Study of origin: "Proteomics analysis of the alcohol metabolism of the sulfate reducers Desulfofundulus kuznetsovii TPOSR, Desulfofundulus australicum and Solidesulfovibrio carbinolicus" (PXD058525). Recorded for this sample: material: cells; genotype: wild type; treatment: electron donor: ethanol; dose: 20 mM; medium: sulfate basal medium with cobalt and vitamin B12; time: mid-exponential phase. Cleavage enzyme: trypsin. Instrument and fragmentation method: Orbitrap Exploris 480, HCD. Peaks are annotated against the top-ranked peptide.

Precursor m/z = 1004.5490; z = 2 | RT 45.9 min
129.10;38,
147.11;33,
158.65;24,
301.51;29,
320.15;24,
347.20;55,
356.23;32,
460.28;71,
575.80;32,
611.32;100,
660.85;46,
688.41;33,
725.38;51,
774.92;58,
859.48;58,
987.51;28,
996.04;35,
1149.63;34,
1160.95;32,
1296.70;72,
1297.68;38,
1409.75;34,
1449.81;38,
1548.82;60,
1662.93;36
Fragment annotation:
mz,ion
129.10,y1-H2O+
147.11,y1+
347.20,y3+
356.23,b4+
460.28,y4+
575.80,b10++
611.32,b11++
660.85,b12++
688.41,y6+
725.38,b13++
774.92,b14++
859.48,b8+
996.04,precursor-NH3++
1149.63,y10+
1296.70,y11+
1409.75,y12+
1548.82,b14+
Best hit: KGVAENLFYQAVEVLAEK (0.99)
Monoisotopic mass: 2007.0677 Da | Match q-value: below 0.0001 | Protein match: Small ribosomal subunit protein uS7 (rpsG, A0A4P6HMJ3) | Observed mass: 2007.083 Da | Residues whose order the peaks leave open: K1-A4, E5-N6, Y9-Q10, A16-E17